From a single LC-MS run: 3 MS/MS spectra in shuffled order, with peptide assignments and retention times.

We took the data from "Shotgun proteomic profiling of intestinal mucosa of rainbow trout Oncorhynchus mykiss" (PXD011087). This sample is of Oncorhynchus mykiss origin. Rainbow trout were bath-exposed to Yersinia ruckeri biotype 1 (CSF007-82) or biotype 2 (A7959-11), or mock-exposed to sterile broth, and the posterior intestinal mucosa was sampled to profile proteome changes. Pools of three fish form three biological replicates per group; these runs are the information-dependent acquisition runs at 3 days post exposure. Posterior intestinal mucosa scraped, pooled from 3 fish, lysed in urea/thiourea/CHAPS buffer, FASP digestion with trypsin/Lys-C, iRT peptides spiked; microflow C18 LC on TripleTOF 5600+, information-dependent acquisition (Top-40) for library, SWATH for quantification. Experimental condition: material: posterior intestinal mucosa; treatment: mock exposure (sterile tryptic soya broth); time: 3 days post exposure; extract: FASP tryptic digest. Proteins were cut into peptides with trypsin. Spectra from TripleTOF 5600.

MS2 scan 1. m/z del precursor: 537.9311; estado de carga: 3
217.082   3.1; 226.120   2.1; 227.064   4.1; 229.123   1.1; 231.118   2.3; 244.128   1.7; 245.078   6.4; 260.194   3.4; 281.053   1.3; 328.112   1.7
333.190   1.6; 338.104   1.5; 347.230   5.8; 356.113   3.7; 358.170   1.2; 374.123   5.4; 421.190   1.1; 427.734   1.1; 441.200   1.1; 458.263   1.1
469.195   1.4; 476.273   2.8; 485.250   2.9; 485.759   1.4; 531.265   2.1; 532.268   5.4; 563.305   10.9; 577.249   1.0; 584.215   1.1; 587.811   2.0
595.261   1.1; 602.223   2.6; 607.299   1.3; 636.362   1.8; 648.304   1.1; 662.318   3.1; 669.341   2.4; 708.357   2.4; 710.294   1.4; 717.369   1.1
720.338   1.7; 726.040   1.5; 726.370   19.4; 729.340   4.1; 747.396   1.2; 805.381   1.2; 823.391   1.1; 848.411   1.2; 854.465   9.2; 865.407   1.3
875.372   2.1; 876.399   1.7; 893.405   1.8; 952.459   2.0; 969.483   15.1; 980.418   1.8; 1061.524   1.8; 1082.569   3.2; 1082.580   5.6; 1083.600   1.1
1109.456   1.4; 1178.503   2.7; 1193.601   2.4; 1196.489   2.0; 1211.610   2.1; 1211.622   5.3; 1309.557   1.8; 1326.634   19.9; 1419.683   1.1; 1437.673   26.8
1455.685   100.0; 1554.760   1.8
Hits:
* GVEDELDKYSESLK (prob. 0.99)
Ion assignments:
217.082	internal-SE
227.064	internal-ED-H2O
244.128	internal-DK
245.078	internal-ED
260.194	y2
347.230	y3
374.123	internal-EDE
427.734	y7++
458.263	y4-H2O
476.273	y4
485.250	y8++
563.305	y5
708.357	y6-H2O
726.370	y6
854.465	y7
952.459	y8-NH3
969.483	y8
1082.569	y9
1193.601	y10-H2O
1211.610	y10
1326.634	y11
1437.673	y12-H2O
1455.685	y12
1554.760	y13
tR = 55.6 min

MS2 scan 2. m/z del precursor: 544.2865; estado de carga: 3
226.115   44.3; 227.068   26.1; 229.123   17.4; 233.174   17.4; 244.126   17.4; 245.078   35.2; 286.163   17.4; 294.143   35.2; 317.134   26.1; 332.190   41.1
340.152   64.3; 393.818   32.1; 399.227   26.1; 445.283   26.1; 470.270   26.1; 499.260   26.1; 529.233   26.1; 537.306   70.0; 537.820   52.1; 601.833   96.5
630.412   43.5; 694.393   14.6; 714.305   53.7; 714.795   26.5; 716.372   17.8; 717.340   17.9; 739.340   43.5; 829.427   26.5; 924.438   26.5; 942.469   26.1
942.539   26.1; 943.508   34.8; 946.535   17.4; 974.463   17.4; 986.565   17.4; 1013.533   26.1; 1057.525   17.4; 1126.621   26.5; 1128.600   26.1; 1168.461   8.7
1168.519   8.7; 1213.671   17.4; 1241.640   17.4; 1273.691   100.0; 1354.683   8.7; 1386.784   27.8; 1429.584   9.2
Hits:
* EDLAEIRDMLLANK (prob. 0.99)
Ion assignments:
227.068	b2-H2O
244.126	y2-NH3
245.078	b2
332.190	y3
340.152	b3-H2O
445.283	y4
470.270	internal-AEIR
537.306	y9++
601.833	y10++
924.438	b8-H2O
942.469	b8
943.508	y8-NH3
1273.691	y11
1386.784	y12
tR = 69.8 min

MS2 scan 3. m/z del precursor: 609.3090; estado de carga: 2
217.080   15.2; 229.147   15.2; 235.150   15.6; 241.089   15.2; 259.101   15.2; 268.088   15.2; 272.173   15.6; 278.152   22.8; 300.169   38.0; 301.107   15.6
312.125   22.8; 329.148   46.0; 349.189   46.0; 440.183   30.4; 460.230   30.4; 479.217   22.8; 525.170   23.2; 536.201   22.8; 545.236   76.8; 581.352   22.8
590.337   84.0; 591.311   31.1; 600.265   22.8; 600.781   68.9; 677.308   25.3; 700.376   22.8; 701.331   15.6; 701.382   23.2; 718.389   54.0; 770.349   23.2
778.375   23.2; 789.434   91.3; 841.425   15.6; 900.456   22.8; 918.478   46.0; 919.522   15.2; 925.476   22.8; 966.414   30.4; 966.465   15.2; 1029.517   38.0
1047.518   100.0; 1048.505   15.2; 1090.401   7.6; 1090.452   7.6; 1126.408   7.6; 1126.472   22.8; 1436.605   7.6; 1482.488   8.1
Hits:
* GLEEAQIQAMK (prob. 0.90)
Ion assignments:
278.152	y2
329.148	internal-EAQ
349.189	y3
460.230	y4-NH3
590.337	y5
718.389	y6
789.434	y7
900.456	y8-H2O
918.478	y8
1029.517	y9-H2O
1047.518	y9
tR = 41.9 min